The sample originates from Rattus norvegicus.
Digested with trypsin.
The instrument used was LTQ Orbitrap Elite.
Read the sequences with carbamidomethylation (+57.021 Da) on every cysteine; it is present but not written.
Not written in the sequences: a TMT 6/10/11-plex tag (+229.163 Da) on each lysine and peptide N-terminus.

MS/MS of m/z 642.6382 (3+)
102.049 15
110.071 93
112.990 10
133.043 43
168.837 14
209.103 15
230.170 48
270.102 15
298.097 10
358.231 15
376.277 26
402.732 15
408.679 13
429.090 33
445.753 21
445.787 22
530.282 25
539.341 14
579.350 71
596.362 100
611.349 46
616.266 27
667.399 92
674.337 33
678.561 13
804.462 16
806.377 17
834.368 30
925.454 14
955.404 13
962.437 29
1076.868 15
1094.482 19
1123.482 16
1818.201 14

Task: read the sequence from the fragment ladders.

The precursor sits at m/z 642.6382 with charge 3+, so the neutral mass is 1924.893 Da.

In the y series, reading runs from the C-terminus and begins at water plus a proton (19.018):
y1 376.277: +357.259 = K(+229.16)
y2 539.341: +163.064 = Y
y3 596.362: +57.021 = G
y4 667.399: +71.037 = A
y5 804.462: +137.063 = H
Interval from the last y ion to the full peptide (MH+): 1121.44 = an open gap

From the N-terminus, the b series, with one proton (1.007) as its origin:
b1 358.231: +357.224 = Q with the terminal +229.16
b3 530.282: +172.051 = tentatively D + G, order unknown
b5 674.337: +144.055 = tentatively G + S, order unknown
b6 834.368: +160.031 = C(+57.02)
b7 962.437: +128.069 = Q

Given the precursor mass, the b ion at 962.437 and the y ion at 804.462 break bonds that are 160.01 apart: C(+57.02)

Result: Q<gap 172.051><gap 144.055>CQCHAGYK, incomplete where a mass is shown.

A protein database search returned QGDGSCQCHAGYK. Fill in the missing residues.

The gap of 172.051 is GD, calculated 172.048.
The gap of 144.055 is GS, calculated 144.053.
Calculated mass 1924.893 Da; observed 1924.893 Da.

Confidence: very high, 99%
Peak identities:
* 596.362 = y3
* 110.071 = imm. H
* 667.399 = y4
* 230.170 = cleaved tag
* 133.043 = imm. C(cam)
* 674.337 = b5
* 834.368 = b6
* 962.437 = b7
* 376.277 = y1
* 530.282 = b3
* 804.462 = y5
* 402.732 = y5^2
* 209.103 = internal-HA
* 358.231 = b1
* 270.102 = internal-CH-CO
* 539.341 = y2
* 298.097 = internal-CH